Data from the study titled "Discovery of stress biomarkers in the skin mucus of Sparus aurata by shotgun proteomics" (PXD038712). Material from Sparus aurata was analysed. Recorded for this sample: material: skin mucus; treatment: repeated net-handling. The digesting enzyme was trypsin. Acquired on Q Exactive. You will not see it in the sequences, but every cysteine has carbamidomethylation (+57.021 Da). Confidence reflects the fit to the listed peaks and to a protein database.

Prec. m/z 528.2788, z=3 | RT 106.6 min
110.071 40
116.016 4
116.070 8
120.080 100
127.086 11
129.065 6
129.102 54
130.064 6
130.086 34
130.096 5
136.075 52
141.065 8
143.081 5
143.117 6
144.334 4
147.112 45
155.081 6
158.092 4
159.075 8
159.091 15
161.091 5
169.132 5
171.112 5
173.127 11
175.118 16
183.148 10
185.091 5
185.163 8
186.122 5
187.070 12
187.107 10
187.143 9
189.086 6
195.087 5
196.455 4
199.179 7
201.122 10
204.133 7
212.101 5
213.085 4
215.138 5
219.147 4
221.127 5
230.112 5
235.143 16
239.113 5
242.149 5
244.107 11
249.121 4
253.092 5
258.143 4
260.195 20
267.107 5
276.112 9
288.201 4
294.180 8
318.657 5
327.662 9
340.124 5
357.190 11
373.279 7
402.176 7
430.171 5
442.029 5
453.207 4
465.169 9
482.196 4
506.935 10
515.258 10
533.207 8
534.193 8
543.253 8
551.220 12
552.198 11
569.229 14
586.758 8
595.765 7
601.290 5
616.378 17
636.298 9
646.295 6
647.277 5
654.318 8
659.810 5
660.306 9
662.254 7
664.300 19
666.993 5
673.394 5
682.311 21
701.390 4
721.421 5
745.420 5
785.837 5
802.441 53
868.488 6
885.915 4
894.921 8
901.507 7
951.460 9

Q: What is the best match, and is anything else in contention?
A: QTHDSLVGEGWLIK - 99%

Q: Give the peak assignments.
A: 147.112 = y1; 260.195 = y2; 373.279 = y3; 187.143 = y3++; 616.378 = y5; 745.420 = y6; 802.441 = y7; 901.507 = y8; 230.112 = b2; 482.196 = b4; 569.229 = b5; 682.311 = b6; 129.102 = y1-H2O; 130.086 = y1-NH3; 212.101 = b2-H2O; 213.085 = b2-NH3; 465.169 = b4-NH3; 551.220 = b5-H2O; 552.198 = b5-NH3; 276.112 = b5-H2O++; 664.300 = b6-H2O; 654.318 = a6; 340.124 = internal HDS; 357.190 = internal GWL; 430.171 = internal GEGW; 453.207 = internal HDSL; 110.071 = immonium H; 159.091 = immonium W

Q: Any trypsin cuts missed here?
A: No missed cleavages.

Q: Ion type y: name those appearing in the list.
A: y1, y2, y3, y5, y6, y7 and y8.

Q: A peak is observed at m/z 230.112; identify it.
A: The peak at m/z 230.112 is the ion b2, which here means the first 2 residues (QT), charge 1+.